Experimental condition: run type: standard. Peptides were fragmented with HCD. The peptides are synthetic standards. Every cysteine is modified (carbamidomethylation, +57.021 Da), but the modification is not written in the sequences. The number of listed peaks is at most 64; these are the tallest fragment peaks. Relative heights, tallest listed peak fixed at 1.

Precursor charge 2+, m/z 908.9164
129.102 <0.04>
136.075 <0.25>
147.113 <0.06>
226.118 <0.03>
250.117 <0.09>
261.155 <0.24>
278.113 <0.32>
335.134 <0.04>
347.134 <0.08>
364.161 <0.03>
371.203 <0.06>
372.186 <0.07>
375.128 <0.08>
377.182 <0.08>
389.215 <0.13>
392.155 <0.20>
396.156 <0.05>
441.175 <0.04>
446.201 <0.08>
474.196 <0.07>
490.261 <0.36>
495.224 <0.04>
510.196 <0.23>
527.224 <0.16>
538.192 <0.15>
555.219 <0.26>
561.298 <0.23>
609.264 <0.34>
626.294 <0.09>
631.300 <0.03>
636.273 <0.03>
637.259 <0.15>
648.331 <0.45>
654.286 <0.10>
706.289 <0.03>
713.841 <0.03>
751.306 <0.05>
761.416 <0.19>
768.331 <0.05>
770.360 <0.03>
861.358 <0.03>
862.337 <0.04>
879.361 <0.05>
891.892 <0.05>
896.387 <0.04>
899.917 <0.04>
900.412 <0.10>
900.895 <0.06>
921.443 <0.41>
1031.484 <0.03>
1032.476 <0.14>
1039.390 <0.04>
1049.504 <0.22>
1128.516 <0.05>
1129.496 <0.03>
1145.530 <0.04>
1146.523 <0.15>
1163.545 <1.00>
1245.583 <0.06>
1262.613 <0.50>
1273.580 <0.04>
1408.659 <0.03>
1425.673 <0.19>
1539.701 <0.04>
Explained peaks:
  147.11 y1
  261.16 y2
  389.22 y3
  490.26 y4
  561.30 y5
  648.33 y6
  761.42 y7
  921.44 y8
  1049.50 y9
  1163.55 y10
  1262.61 y11
  1425.67 y12
  770.36 y13^2
  278.11 b3
  392.16 b4
  555.22 b5
  654.29 b6
  768.33 b7
  896.39 b8
  129.10 y1-H2O
  371.20 y3-H2O
  372.19 y3-NH3
  631.30 y6-NH3
  1031.48 y9-H2O
  1032.48 y9-NH3
  1145.53 y10-H2O
  1146.52 y10-NH3
  1245.58 y11-NH3
  1408.66 y12-NH3
  375.13 b4-NH3
  538.19 b5-NH3
  636.27 b6-H2O
  637.26 b6-NH3
  751.31 b7-NH3
  879.36 b8-NH3
  1039.39 b9-NH3
  250.12 a3
  364.16 a4
  527.22 a5
  626.29 a6
  899.92 precursor-H2O^2
  335.13 int GYN
  377.18 int NYV
  441.18 int YNY
  136.08 Imm-Y
Best hit: GGYNYVNQCLSATQNK
Est. probability: 99%
PTMs: only the fixed ones | Intensity explained: 83% | Order taken from the database: G1-Y3